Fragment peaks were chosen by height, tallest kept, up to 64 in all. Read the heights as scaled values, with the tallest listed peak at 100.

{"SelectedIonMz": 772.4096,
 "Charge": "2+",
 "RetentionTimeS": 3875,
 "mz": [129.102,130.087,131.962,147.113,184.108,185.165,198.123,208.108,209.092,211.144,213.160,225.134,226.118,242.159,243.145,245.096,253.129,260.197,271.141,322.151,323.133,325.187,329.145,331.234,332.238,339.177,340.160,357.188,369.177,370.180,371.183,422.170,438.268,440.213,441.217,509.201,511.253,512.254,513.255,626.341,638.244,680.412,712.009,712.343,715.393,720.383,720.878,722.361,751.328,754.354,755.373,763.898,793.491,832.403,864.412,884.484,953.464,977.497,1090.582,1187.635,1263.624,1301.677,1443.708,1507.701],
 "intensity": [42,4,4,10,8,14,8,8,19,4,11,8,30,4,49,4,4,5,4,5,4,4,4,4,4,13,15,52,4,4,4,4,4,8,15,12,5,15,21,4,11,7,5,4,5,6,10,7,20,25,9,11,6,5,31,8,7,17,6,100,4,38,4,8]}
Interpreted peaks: y(1)+ (147.11), y(3)+ (422.17), y(4)+ (509.20), y(5)+ (638.24), y(6)+ (751.33), y(7)+ (864.41), y(8)+ (977.50), y(9)+ (1090.58), y(10)+ (1187.64), y(11)+ (1301.68), y(12)++ (715.39), b(2)+ (243.15), b(3)+ (357.19), b(6)+ (680.41), b(7)+ (793.49), y(1)-H2O+ (129.10), y(1)-NH3+ (130.09), b(2)-H2O+ (225.13), b(2)-NH3+ (226.12), b(3)-H2O+ (339.18), b(3)-NH3+ (340.16), parent-NH3++ (763.90), internal-PL (211.14), internal-NPL (325.19), internal-NPLI (438.27)
Top hit: NKNPLIILESC[Carbamidomethyl]DK (near certain)
Molecular formula: C66H114N18O22S
Precursor mass error: -1.9 ppm
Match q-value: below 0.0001
Order not fixed by the main ion series: C11-D12

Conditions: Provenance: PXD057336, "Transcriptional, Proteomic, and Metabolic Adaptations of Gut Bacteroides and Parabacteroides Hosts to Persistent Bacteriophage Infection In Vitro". Protease used: trypsin. Instrument = Orbitrap Exploris 480; fragmentation = HCD.